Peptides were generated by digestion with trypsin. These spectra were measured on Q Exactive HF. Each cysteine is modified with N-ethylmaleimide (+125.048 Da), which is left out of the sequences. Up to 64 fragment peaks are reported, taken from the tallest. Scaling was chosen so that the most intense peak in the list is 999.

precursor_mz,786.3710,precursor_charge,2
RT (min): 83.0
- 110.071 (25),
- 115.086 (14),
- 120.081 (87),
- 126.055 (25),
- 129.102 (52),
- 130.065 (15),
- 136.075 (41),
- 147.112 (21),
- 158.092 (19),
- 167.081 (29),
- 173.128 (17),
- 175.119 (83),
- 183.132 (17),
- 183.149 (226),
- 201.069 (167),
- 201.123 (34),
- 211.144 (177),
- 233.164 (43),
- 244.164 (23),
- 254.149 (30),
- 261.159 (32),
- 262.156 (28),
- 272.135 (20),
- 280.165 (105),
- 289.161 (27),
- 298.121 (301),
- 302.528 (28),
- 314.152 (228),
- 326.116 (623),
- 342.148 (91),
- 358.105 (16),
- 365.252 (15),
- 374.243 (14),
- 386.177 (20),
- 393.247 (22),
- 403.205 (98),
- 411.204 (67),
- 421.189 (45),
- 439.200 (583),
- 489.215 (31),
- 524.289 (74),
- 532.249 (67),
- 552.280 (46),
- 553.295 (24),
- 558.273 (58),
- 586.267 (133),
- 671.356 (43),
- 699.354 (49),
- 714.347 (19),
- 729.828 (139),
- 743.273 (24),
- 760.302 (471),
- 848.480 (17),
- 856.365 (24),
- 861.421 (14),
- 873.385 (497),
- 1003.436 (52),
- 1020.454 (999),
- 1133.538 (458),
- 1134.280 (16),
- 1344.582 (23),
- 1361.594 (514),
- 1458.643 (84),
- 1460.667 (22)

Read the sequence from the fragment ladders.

Precursor (2+) at m/z 786.3710: neutral mass 1570.727 Da.

y ions: C-terminus first, starting mass water plus a proton (19.018):
y1 175.119: +156.101 = R
y2 289.161: +114.042 = N
y3 403.205: +114.044 = N
y4 532.249: +129.044 = E
y5 760.302: +228.053 = C(+125.05)
y6 873.385: +113.083 = L/I
y7 1020.454: +147.069 = F
y8 1133.538: +113.084 = L/I
y9 1361.594: +228.056 = C(+125.05)
y10 1458.643: +97.049 = P
End of the y ladder to MH+: 113.09 = L/I

Series: b; read from: N-terminus; start: a proton (1.007):
b2 211.144: +210.137 = a gap (could be L/I + P, in either order)
b3 439.200: +228.056 = C(+125.05)
b4 552.280: +113.080 = L/I
b5 699.354: +147.074 = F

The spectrum is assigned to LPCIFICENNR, calculated mass 1570.727 Da. The steps do not tell L from I, so the letters chosen there are not shown by the ladders.

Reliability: 0.99
Fragment annotation:
mz,ion
175.119,y1
289.161,y2
403.205,y3
532.249,y4
760.302,y5
873.385,y6
1020.454,y7
1133.538,y8
1361.594,y9
1458.643,y10
729.828,y10 2+
211.144,b2
439.200,b3
552.280,b4
699.354,b5
158.092,y1-NH3
272.135,y2-NH3
386.177,y3-NH3
743.273,y5-NH3
856.365,y6-NH3
1003.436,y7-NH3
421.189,b3-H2O
183.149,a2
411.204,a3
524.289,a4
671.356,a5
233.164,internal IF-CO
261.159,internal IF
298.121,internal PC-CO
314.152,internal CI-CO
326.116,internal PC
342.148,internal CI
358.105,internal CE
374.243,internal IFI
489.215,internal CIF
586.267,internal PCIF
120.081,F immonium